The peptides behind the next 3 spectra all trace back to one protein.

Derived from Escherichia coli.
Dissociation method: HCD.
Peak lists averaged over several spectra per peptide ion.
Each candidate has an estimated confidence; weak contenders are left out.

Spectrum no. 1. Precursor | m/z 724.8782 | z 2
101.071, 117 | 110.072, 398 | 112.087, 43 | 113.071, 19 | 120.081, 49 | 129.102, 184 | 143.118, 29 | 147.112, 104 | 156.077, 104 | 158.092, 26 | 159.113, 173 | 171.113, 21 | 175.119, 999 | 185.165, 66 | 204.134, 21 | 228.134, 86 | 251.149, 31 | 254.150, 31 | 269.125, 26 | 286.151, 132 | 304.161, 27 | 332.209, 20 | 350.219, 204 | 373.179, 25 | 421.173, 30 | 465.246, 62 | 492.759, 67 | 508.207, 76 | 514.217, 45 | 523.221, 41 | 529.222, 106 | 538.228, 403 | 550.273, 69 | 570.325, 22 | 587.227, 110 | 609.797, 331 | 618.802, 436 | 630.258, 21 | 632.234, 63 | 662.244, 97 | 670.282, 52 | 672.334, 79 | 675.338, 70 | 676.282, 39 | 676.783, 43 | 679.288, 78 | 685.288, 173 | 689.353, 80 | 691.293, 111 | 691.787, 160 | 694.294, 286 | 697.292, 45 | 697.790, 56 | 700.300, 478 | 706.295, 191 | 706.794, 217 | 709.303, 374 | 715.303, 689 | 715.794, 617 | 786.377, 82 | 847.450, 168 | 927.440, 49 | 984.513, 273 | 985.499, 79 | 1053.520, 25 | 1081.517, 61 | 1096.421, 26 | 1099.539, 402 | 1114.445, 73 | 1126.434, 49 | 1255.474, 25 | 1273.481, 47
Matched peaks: 175.119 y1 +R; 847.450 y7; 984.513 y8 +H; 492.759 y8++; 1099.539 y9 +N(+0.98); 550.273 y9++; 618.802 y10++ +H; 675.338 y11++ +L; 350.219 b3 +VLH; 465.246 b4 +N(+0.98); 158.092 y1-NH3; 609.797 y10-H2O++; 332.209 b3-H2O; 185.165 a2; 110.072 imm(H); 112.087 imm(R-NH3)
Interpretation: VLHN(+0.98)HSEELTLR (99%)

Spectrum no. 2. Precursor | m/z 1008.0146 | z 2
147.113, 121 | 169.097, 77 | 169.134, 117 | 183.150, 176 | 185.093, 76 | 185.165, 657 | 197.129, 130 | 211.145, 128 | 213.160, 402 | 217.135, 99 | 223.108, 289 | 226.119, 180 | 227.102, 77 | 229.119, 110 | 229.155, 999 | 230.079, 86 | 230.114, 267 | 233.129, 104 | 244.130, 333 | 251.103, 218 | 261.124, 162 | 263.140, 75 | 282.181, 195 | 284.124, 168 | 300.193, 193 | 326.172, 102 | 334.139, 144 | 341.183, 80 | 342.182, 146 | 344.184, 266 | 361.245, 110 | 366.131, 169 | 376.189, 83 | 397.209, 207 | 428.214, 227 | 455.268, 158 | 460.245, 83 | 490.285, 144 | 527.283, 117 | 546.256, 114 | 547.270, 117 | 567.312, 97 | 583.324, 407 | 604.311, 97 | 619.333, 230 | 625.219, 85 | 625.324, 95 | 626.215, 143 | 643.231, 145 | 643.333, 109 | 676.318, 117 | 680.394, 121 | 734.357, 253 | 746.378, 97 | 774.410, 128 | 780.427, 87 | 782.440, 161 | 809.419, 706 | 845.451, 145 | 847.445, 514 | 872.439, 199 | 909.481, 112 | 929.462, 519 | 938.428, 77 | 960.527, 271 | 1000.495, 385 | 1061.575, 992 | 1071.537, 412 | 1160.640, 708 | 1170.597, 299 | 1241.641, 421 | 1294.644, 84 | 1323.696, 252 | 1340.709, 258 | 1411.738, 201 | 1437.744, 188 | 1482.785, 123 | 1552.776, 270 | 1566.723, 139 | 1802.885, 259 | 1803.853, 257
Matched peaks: 147.113 y1 +K; 361.245 y3 +TL; 490.285 y4 +E; 619.333 y5 +E; 734.357 y6 +D; 847.445 y7 +L; 960.527 y8 +I; 1061.575 y9 +T; 1160.640 y10 +V; 1323.696 y11 +Y; 1437.744 y12 +N; 1552.776 y13 +D; 1802.885 y15 +SY; 213.160 b2 +VI; 300.193 b3 +S; 282.181 b3-H2O; 185.165 a2; 326.172 int ETL-H2O; 344.184 int ETL; 366.131 int SYD
Interpretation: VISYDNYVTILDEETLK (99%)

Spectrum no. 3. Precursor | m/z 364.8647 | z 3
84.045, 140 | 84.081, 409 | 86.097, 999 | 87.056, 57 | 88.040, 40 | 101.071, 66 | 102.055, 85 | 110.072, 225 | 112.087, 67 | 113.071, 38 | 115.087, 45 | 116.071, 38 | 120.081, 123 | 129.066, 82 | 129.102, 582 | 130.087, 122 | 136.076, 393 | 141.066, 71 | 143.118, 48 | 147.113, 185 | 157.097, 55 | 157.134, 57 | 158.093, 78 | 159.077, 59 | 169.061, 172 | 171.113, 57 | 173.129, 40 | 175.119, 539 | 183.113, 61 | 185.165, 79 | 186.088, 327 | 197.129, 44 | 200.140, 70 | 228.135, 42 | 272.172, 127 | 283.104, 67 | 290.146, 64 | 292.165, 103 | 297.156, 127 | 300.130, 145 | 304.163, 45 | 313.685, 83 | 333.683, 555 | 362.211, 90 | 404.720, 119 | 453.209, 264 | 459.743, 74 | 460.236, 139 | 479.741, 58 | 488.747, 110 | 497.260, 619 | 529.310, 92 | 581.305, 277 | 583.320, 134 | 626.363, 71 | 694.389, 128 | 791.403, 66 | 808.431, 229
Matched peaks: 175.119 y1 +R; 290.146 y2 +D; 453.209 y3 +Y; 581.305 y4 +K; 694.389 y5 +L; 808.431 y6 +N; 404.720 y6++; 497.260 y8++ +GQ; 157.097 b2 +VG; 158.093 y1-NH3; 791.403 y6-NH3; 460.236 y7-NH3++; 488.747 y8-NH3++; 129.102 a2; 186.088 int GQ; 200.140 int NL-CO; 228.135 int NL; 292.165 int KY; 300.130 int GQN; 84.045 imm(Q-NH3); 84.081 imm(K-NH3); 86.097 imm(L/I); 87.056 imm(N); 88.040 imm(D); 101.071 imm(Q); 112.087 imm(R-NH3); 136.076 imm(Y)
Interpretation: VGQNLKYDR (99%)

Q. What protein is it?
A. DNA polymerase I (polA, P00582).

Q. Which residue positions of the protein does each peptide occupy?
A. VISYDNYVTILDEETLK (324-340), VGQNLKYDR (417-425), VLHNHSEELTLR (551-562).

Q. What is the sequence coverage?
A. The protein has 928 residues and they cover 38 of them (4%).